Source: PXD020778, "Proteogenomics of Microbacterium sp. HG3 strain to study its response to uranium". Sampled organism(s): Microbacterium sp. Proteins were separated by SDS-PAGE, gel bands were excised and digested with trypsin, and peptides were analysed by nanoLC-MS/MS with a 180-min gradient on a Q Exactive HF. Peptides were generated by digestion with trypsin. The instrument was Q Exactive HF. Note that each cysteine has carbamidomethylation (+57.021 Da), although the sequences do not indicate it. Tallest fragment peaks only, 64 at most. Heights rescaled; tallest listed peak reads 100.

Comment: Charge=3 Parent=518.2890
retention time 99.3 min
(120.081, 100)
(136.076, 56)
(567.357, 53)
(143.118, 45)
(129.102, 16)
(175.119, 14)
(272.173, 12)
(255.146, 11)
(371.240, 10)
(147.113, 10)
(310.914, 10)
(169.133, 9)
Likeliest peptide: GIYVTAFSFPVVPR (90%)
PTMs: none; Molecular formula: C76H113N17O18; Calculated monoisotopic mass: 1551.8449 Da; Cleavages seen: 4 of 13
Fragment annotation:
| m/z | ion |
|---|---|
| 120.081 | imm(F) |
| 136.076 | imm(Y) |
| 143.118 | a2+ |
| 175.119 | y1+ |
| 255.146 | y2-NH3+ |
| 272.173 | y2+ |
| 371.240 | y3+ |
| 567.357 | y5+ |